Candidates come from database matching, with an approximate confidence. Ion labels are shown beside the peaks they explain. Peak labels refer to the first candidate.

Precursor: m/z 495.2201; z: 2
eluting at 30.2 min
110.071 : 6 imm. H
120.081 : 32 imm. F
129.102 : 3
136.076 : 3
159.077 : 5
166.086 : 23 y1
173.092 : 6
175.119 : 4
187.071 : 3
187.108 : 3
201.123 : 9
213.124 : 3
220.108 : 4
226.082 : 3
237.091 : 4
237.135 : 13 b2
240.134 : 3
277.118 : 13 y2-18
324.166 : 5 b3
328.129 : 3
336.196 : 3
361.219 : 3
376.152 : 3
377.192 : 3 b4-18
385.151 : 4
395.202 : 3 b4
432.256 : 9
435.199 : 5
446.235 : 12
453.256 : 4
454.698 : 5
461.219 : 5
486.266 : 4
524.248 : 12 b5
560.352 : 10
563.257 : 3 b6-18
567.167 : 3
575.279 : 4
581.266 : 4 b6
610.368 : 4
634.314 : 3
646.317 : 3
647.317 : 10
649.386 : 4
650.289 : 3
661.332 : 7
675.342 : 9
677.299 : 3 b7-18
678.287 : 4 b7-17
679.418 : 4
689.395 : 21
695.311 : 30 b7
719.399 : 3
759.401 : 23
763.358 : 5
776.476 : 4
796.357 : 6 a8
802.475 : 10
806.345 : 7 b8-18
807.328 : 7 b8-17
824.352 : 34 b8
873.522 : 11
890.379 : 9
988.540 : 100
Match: VHSAEGNEF - 99%
Chemical formula: C42H60N12O16 | Theoretical neutral mass: 988.4250 Da | Precursor error: +0.6 ppm | Bonds covered: 7 of 8 | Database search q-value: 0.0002 | From protein: Calpain-1 catalytic subunit (CAPN1, P07384) | Position in protein: 178-186 | Measured neutral mass: 988.426 Da | Order not shown by the fragments: V1-H2
Likely also present: DAIEKAVSR, charge 2, m/z 494.78; its peaks: y1 175.119; b2 187.071; y3 361.219; y4 432.256; y5 560.352; y6 689.395; y7 802.475; y8 873.522

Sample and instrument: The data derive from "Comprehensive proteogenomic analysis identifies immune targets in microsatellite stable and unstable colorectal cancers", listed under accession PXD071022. Species sampled: Homo sapiens. Experimental condition: material: primary tumor tissue (colon); clinical group: colorectal adenocarcinoma; extract: HLA class I peptides (W6/32 immunoprecipitation). These peptides were analyzed without prior protease digestion. The mass spectrometer was Orbitrap Ascend.